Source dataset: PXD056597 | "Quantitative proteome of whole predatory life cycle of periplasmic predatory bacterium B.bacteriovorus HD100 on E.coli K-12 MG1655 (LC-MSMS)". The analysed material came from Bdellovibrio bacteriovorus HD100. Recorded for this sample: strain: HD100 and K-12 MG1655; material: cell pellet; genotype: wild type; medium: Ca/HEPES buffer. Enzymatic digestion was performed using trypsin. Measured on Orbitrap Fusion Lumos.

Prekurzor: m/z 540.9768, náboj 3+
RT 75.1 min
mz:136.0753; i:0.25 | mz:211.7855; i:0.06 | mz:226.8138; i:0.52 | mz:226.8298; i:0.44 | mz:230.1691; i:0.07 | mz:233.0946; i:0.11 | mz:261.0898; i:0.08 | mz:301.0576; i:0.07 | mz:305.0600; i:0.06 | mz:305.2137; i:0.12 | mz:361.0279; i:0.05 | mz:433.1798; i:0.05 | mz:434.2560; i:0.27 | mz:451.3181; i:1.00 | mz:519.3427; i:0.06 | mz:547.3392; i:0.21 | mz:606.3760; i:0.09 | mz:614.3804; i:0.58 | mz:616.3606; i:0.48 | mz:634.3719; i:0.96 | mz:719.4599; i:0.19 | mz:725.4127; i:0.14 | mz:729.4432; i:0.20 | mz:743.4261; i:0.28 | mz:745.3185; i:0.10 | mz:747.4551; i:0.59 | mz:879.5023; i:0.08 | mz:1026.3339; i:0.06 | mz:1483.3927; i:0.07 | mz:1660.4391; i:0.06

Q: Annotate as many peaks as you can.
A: 451.3181: y1 +K[TMTpro], 614.3804: y2 +Y, 743.4261: y3 +E, 434.2560: b1 +[TMTpro]-E, 547.3392: b2 +L, 634.3719: b3 +S, 747.4551: b4 +L, 725.4127: y3-H2O, 616.3606: b3-H2O, 729.4432: b4-H2O, 519.3427: a2, 606.3760: a3, 719.4599: a4, 233.0946: internal-ME-CO, 261.0898: internal-ME, 136.0753: Y immonium, 305.2137: whole tag

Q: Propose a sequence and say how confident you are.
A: [TMTpro]-ELSLMEYK[TMTpro], probability 0.99